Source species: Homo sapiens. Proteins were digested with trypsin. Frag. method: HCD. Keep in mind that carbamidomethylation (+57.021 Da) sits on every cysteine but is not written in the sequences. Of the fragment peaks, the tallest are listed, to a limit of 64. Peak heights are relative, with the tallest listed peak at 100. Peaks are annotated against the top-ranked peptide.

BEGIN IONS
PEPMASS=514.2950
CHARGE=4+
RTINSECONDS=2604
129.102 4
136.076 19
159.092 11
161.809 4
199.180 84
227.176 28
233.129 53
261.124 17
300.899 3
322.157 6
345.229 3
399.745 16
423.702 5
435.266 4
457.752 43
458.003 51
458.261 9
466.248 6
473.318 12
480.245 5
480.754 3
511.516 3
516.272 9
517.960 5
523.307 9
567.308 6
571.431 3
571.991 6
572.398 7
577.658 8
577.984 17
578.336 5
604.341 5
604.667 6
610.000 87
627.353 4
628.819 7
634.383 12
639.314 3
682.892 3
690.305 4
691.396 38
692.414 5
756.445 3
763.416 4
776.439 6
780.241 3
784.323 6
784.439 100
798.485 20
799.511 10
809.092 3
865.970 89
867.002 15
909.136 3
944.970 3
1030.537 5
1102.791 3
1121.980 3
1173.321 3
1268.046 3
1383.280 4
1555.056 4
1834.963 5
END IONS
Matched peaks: y1-18 (129.102), imm. Y (136.076), imm. W (159.092), a2 (199.180), b2 (227.176), internal PY-28 (233.129), internal PY (261.124), y7^2 (399.745), y8^2 (435.266), y15^4 (457.752), y15^4 isotope (458.003), y4 (473.318), y5 (572.398), y14^3 (577.658), y15^3 (610.000), y11^2 (634.383), y12-17^2 (682.892), y12^2 (691.396), y13^2 (784.439), y7 (798.485), y14^2 (865.970)
Proposed peptides:
#1 LLPYWNERIAPEVLRGK (99%)
Modified residues: none; Formula: C96H152N26O24; Mass error: +1.8 ppm; Matched intensity: 76%; Bonds covered: 9 of 16; From protein: Bisphosphoglycerate mutase (BPGM, P07738); Protein's organism: Homo sapiens; Precursor neutral mass: 2053.151 Da; Order not fixed by the main ion series: E7-I9, P11-E12, L14-K17